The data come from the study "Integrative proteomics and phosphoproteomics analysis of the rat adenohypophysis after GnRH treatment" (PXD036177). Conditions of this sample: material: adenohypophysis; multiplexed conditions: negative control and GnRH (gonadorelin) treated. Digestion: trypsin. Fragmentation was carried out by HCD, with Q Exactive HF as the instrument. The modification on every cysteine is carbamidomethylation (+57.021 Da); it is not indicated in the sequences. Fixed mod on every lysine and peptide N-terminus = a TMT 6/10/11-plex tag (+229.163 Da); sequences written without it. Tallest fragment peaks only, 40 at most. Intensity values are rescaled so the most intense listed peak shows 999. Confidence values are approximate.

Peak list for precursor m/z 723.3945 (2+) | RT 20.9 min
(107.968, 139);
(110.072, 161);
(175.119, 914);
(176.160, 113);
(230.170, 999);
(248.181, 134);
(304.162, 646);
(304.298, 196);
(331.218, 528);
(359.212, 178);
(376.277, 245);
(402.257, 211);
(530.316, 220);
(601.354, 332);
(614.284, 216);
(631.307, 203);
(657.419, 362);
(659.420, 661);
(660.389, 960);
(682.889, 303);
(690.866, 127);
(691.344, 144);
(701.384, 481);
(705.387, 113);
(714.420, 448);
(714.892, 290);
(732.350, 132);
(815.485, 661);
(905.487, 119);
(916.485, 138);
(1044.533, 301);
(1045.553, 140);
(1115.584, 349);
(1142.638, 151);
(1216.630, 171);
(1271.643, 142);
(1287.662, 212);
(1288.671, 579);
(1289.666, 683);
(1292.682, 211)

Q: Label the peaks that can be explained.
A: 175.12 is y1 +R, 304.16 is y2 +E, 631.31 is y5 +PTE, 732.35 is y6 +T, 916.49 is y8 +AL, 1044.53 is y10 +GA, 1115.58 is y11 +A, 331.22 is b1 +T, 402.26 is b2 +A, 530.32 is b4 +GA, 601.35 is b5 +A, 815.49 is b7 +LT, 1142.64 is b10 +PTE, 614.28 is y5-NH3, 714.89 is p-NH3^2, 230.17 is cleaved tag

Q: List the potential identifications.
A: TAGAALTPTEER (very high)

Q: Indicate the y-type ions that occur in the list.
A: y1, y2, y5, y6, y8, y10 and y11.